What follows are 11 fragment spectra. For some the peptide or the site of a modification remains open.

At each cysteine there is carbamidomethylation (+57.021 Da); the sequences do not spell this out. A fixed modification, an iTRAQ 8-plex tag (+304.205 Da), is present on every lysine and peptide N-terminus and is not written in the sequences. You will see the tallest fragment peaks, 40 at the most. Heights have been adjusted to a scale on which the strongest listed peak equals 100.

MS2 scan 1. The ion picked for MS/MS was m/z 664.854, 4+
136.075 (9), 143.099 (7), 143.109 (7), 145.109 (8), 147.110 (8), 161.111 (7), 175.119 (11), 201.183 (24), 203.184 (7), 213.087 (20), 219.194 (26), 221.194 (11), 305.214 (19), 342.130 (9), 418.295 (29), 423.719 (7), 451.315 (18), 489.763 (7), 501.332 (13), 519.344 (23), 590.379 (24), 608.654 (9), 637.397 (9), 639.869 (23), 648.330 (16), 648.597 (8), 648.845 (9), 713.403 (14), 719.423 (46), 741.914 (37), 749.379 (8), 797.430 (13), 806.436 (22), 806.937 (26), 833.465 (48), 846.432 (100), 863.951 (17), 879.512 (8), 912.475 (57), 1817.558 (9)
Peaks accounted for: y1 +R at 175.12; y6 at 648.33; y7 +T at 749.38; y8 +P at 846.43; y8^2 at 423.72; y9^2 +K at 639.87; y10^2 +F at 713.40; y11^2 +G at 741.91; y12^2 +E at 806.44; y13^2 +D at 863.95; y14^2 +P at 912.48; y14^3 at 608.65; b1 +I at 418.30; b2 +T at 519.34; b3 +A at 590.38; b4 +E at 719.42; b5 +N at 833.47; y12-H2O^2 at 797.43; b2-H2O at 501.33; PD internal at 213.09; PDE internal at 342.13; GFK internal at 637.40; cleaved tag at 305.21; y12^2 iso1 at 806.94
Assignment: ITAENPDEGFKPTSGSIER, 0.99
Chemical formula: C101[13C]14H186N30[15N]2O39
Matched intensity: 78%
Bond coverage: 14 of 18

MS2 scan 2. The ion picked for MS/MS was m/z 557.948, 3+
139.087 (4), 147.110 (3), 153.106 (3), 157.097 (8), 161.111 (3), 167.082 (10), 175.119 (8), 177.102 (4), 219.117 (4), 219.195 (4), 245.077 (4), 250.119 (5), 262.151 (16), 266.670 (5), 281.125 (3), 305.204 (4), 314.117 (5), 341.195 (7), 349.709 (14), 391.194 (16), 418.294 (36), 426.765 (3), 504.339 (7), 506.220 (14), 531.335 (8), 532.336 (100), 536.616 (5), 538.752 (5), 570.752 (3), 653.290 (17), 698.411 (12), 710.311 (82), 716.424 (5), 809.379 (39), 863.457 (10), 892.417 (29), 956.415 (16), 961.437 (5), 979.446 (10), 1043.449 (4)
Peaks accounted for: y1 +R at 175.12; y2 +S at 262.15; y3 +E at 391.19; y4 +D at 506.22; y5 +F at 653.29; y6 +G at 710.31; y7 +V at 809.38; y8 +M[+15.9949] at 956.42; y9 +S at 1043.45; y10^2 +P at 570.75; b1 +L at 418.29; b2 +N at 532.34; b4 +PS at 716.42; b5 +M[+15.9949] at 863.46; y8-CH4SO at 892.42; y9-CH4SO at 979.45; y10-CH4SO^2 at 538.75; b4-H2O at 698.41; prec-CH4SO^3 at 536.62; VG internal at 157.10; DE internal at 245.08
Assignment: LNPSM[+15.9949]VGFDESR, 0.99
Chemical formula: C64[13C]7H114N19[15N]O24S
Matched intensity: 81%
Bond coverage: 11 of 11

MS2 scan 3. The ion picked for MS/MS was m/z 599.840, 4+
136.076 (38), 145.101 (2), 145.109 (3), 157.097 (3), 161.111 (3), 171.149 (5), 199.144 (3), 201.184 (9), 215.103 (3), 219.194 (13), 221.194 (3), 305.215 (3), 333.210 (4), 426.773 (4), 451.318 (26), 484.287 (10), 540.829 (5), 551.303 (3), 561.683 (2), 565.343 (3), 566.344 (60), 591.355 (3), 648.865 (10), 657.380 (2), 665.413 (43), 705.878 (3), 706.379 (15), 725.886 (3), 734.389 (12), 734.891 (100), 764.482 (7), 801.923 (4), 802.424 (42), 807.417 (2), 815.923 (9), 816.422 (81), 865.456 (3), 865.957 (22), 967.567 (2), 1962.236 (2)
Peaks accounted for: y1 +K at 451.32; y2 +D at 566.34; y3 +V at 665.41; y3^2 at 333.21; y4 +V at 764.48; b2^2 +KD at 426.77; b3 +D at 967.57; b3^2 at 484.29; b4^2 +L at 540.83; b5^2 +T at 591.36; b6^2 +D at 648.87; b7^2 +D at 706.38; b8^2 +G at 734.89; b9^2 +Y at 816.42; b10^2 +V at 865.96; y10-H2O^2 at 705.88; b8-H2O^2 at 725.89; b9-H2O^2 at 807.42; VV-CO internal at 171.15; VV internal at 199.14; VD internal at 215.10; immonium Y at 136.08; cleaved tag at 305.22
Assignment: KDDLTDDGYVVDK isolated at M+1, 0.90
Chemical formula: C84[13C]21H171N24[15N]3O35
Matched intensity: 80%
Bond coverage: 11 of 12

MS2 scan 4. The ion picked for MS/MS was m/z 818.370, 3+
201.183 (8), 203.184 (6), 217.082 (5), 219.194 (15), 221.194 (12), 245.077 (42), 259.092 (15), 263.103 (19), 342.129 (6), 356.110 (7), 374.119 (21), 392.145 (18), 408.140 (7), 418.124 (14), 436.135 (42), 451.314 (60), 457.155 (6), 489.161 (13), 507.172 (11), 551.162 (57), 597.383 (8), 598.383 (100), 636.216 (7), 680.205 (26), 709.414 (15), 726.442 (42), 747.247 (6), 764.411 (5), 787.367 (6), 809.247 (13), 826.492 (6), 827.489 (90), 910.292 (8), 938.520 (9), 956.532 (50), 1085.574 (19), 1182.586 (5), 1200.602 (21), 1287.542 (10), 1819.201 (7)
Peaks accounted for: y1 +K at 451.31; y2 +F at 598.38; y3 +Q at 726.44; y4 +T at 827.49; y5 +E at 956.53; y6 +E at 1085.57; y7 +D at 1200.60; y3-NH3 at 709.41; y5-H2O at 938.52; y7-H2O at 1182.59; DE-CO internal at 217.08; DE internal at 245.08; EE internal at 259.09; FD internal at 263.10; DEE-H2O internal at 356.11; DEE internal at 374.12; FDE internal at 392.15
Assignment: DFGWDT[+79.9663]FDEETQFK, 0.99
Chemical formula: C95[13C]14H154N23[15N]2O37P
Matched intensity: 64%
Bond coverage: 7 of 13

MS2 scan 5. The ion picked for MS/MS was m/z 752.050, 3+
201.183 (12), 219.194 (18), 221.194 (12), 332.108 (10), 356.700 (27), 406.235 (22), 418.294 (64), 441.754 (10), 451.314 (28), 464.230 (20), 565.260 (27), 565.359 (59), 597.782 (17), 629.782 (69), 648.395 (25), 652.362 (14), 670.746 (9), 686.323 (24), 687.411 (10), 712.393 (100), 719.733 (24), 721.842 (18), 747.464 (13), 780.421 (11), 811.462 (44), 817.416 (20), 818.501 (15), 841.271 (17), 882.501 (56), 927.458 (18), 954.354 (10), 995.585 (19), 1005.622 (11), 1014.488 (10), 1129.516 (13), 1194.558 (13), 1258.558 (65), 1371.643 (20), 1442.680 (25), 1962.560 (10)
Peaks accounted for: y1 +K at 451.31; y2 +N at 565.36; y3 +M[+15.9949] at 712.39; y3^2 at 356.70; y4 +V at 811.46; y4^2 at 406.24; y5 +A at 882.50; y5^2 at 441.75; y6 +L at 995.59; b1 +I at 418.29; b3 +SM[+15.9949] at 652.36; b4 +Q at 780.42; b5 +M[+15.9949] at 927.46; b6 +S at 1014.49; b7 +D at 1129.52; b8 +E at 1258.56; b9 +L at 1371.64; b10 +A at 1442.68; y3-CH4SO at 648.40; y4-CH4SO at 747.46; y5-CH4SO at 818.50; b8-CH4SO at 1194.56; SDE internal at 332.11
Assignment: ISM[+15.9949]QM[+15.9949]SDELAVM[+15.9949]NK isolated at M+1, 0.99
Chemical formula: C79[13C]14H161N23[15N]2O32S3
Matched intensity: 67%
Bond coverage: 12 of 13

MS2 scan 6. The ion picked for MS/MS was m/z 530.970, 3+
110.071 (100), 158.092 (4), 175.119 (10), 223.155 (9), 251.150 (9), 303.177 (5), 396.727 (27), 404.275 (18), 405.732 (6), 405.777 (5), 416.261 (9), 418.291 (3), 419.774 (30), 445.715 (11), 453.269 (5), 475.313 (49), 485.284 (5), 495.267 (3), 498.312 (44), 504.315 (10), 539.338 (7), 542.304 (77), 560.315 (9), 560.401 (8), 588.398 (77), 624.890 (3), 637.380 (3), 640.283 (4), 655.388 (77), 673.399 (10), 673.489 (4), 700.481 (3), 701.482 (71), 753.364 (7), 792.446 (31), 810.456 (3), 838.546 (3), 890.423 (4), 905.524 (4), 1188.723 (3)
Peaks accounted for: y1 +R at 175.12; y3 +GA at 303.18; y4 +L at 416.26; y6 +GS[+79.9663] at 640.28; y7 +L at 753.36; y8 +H at 890.42; y8^2 at 445.72; b1 +V at 404.28; b2 +A at 475.31; b3 +L at 588.40; b4 +L at 701.48; b5 +H at 838.55; b5^2 at 419.77; y1-NH3 at 158.09; y5-H3PO4 at 485.28; y6-H3PO4 at 542.30; y7-H3PO4 at 655.39; y8-H3PO4 at 792.45; y8-H3PO4^2 at 396.73; y9-H3PO4 at 905.52; y9-H3PO4^2 at 453.27; b8-H3PO4^2 at 539.34; a3 at 560.40; a4 at 673.49; prec-H3PO4^3 at 498.31; LH-CO internal at 223.16; LH internal at 251.15; immonium H at 110.07
Assignment: VALLHLGS[+79.9663]LGAR, 0.99
Chemical formula: C61[13C]7H120N20[15N]O20P
Matched intensity: 92%
Bond coverage: 9 of 11

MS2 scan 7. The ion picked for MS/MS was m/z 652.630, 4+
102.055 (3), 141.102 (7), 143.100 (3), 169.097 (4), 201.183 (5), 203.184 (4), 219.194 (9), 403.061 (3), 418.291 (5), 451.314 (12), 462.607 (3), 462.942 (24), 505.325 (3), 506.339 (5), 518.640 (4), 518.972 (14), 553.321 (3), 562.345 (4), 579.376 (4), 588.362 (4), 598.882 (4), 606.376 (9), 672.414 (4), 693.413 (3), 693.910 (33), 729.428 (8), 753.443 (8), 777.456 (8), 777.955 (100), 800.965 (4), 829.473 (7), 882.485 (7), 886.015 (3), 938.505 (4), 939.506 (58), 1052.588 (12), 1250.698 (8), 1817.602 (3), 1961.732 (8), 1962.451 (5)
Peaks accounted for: y1 +K at 451.31; y2 +Q at 579.38; y3^2 +K at 506.34; y6^2 +PYD at 693.91; y6^3 at 462.94; y7^2 +A at 729.43; y8^2 +P at 777.96; y8^3 at 518.97; b1 +L at 418.29; b2 +S at 505.33; b3 +T at 606.38; b4 +F at 753.44; b5 +E at 882.49; b6 +G at 939.51; b7 +I at 1052.59; y2-NH3 at 562.35; b3-H2O at 588.36; PA-CO internal at 141.10; PA internal at 169.10; immonium E at 102.06
Assignment: LSTFEGIPAPYDKQK isolated at M+1, 0.99
Chemical formula: C99[13C]21H192N27[15N]3O33
Matched intensity: 77%
Bond coverage: 12 of 14

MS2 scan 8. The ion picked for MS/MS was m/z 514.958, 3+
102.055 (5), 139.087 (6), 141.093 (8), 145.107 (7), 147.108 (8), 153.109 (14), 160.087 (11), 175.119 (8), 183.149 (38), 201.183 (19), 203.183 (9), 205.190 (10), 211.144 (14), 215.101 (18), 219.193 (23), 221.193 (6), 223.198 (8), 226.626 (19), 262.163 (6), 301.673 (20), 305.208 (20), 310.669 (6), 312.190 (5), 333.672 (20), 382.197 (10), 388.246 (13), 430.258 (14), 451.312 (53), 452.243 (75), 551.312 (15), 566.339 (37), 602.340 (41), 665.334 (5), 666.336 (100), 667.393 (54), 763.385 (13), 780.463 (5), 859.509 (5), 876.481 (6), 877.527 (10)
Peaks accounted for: y1 +K at 451.31; y2 +D at 566.34; y3 +T at 667.39; y4 +L at 780.46; y5 +P at 877.53; b1 +M[+15.9949] at 452.24; b2 +V at 551.31; b3 +D at 666.34; b4 +P at 763.39; b5 +L at 876.48; y5-H2O at 859.51; y5-H2O^2 at 430.26; b3-CH4SO at 602.34; PL-CO internal at 183.15; PL internal at 211.14; VD internal at 215.10; PLT internal at 312.19; cleaved tag at 305.21
Assignment: M[+15.9949]VDPLTDK, 0.99
Chemical formula: C53[13C]14H115N15[15N]2O21S
Matched intensity: 68%
Bond coverage: 7 of 7

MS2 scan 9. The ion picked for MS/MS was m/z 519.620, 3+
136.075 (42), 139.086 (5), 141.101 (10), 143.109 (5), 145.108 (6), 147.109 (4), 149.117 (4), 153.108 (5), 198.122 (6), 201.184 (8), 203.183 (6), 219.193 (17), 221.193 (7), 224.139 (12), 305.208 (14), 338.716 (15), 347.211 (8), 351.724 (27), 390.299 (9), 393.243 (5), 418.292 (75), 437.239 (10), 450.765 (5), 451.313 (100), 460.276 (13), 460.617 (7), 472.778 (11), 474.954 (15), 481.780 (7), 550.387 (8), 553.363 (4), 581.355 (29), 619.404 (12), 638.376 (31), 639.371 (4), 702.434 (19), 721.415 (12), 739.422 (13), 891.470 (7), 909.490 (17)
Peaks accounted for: y1 +K at 451.31; y2 +V at 550.39; b1 +L at 418.29; b2 +Y at 581.36; b3 +G at 638.38; b4 +T at 739.42; y3-H3PO4 at 619.40; b4-H2O at 721.42; b6-H3PO4 at 909.49; a1 at 390.30; a2 at 553.36; immonium Y at 136.08; cleaved tag at 305.21; b3 iso1 at 639.37
Assignment: LYGTTS[+79.9663]VK, 0.90; alternatively LYGTT[+79.9663]SVK, 0.10
The peaks do not settle the modification site.
Chemical formula: C53[13C]14H114N15[15N]2O22P
Matched intensity: 60%
Bond coverage: 6 of 7

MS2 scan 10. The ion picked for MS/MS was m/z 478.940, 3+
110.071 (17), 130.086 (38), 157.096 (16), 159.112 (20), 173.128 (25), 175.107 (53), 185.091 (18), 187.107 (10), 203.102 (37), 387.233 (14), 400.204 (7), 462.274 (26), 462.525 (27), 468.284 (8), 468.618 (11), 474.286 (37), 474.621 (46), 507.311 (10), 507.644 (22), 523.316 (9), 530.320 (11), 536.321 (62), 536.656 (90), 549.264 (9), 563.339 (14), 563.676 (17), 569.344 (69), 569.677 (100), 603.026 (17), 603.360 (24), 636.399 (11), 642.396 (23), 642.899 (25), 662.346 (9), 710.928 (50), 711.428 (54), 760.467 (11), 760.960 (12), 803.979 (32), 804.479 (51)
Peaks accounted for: none
Assignment: no reliable match

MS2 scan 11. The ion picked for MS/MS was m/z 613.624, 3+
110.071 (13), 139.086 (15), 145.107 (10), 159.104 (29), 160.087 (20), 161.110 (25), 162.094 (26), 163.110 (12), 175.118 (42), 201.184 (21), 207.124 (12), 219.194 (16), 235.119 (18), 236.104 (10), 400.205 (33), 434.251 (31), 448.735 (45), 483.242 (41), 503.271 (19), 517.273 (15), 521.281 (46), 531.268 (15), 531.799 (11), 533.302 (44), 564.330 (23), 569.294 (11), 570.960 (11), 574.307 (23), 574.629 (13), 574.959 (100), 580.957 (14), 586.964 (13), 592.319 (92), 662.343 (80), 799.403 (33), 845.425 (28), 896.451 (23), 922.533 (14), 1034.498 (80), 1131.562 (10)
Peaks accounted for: y1 +R at 175.12; y5 at 533.30; y6 +E at 662.34; y7 +H at 799.40; y7^2 at 400.21; y8 +P at 896.45; y8^2 at 448.74; b1 +E at 434.25; b2 +S at 521.28; b3 +A at 592.32; y9-H3PO4^2 at 483.24; b2-H2O at 503.27; b3-H2O at 574.31; b6-H3PO4 at 845.43; a3 at 564.33; prec-H3PO4^3 at 580.96; PH-CO internal at 207.12; PH internal at 235.12; immonium H at 110.07
Assignment: ESAPSS[+79.9663]PHESLSAR, 0.90; alternatively ESAPS[+79.9663]SPHESLSAR, 0.10
The peaks do not settle the modification site.
Chemical formula: C66[13C]7H120N22[15N]O30P
Matched intensity: 58%
Bond coverage: 8 of 13

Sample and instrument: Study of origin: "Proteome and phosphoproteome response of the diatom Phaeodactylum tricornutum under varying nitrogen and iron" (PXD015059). Source organism: Phaeodactylum tricornutum. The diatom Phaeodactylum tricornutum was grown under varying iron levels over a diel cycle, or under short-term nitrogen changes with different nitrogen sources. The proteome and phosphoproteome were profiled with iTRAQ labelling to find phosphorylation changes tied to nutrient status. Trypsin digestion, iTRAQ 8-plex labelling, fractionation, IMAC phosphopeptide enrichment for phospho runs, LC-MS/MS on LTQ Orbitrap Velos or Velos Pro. The instrument was LTQ Orbitrap Velos.